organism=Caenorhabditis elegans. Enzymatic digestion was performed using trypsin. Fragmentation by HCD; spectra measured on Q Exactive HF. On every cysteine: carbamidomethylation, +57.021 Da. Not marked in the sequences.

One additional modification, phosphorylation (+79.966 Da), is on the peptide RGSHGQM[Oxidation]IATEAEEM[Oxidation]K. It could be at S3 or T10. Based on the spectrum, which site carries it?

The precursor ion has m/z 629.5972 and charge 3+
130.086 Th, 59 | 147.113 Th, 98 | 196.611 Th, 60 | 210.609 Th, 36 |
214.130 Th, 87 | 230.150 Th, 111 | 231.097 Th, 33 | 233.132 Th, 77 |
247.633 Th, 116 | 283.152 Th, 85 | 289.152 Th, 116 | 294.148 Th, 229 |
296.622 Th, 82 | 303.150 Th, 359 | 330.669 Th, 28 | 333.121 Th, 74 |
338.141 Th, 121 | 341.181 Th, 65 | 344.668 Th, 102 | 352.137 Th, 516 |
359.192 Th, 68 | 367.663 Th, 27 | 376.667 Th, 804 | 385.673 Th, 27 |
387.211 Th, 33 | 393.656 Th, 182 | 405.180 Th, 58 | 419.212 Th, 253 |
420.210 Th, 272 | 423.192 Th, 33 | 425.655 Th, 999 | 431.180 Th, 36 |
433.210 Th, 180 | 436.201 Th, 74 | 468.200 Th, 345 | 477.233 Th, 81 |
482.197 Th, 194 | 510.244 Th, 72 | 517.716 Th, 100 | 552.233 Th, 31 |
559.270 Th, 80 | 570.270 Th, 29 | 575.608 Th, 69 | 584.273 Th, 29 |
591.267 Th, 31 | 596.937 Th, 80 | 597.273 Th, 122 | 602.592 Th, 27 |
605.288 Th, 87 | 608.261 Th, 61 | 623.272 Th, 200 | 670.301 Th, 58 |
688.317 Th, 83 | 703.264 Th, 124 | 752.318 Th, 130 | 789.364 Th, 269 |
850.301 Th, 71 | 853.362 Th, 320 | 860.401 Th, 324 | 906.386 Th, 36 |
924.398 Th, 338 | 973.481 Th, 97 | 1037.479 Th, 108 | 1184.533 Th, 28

The modified site is S3, giving RGS[Phospho]HGQM[Oxidation]IATEAEEM[Oxidation]K. For b6(2+) at 352.137, b7(2+) at 425.655 and y8 at 924.398, S3 gives a match and placement on T10 gives none.

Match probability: 0.99
Peak labels: 130.086: y1-NH3; 147.113: y1; 210.609: b4-H3PO4(2+); 214.130: b2; 230.150: y2-CH4SO; 231.097: int(TE); 283.152: b3-H3PO4; 294.148: y2; 303.150: b6-H3PO4(2+); 333.121: int(GQM[Oxidation]); 352.137: b6(2+); 359.192: y3-CH4SO; 405.180: y3-H2O; 420.210: b4-H3PO4; 423.192: y3; 425.655: b7(2+); 431.180: int(TEAE); 433.210: b8-H3PO4(2+); 477.233: b5-H3PO4; 482.197: b8(2+); 510.244: y9-H2O(2+); 517.716: b9(2+); 552.233: y4; 559.270: y5-CH4SO; 596.937: parent-H3PO4(3+); 597.273: parent-H3PO4(3+) 13C; 605.288: b6-H3PO4; 608.261: parent-CH4SO(3+); 623.272: y5; 688.317: y6-CH4SO; 703.264: b6; 752.318: y6; 789.364: y7-CH4SO; 850.301: b7; 853.362: y7; 860.401: y8-CH4SO; 906.386: y8-H2O; 924.398: y8; 973.481: y9-CH4SO; 1037.479: y9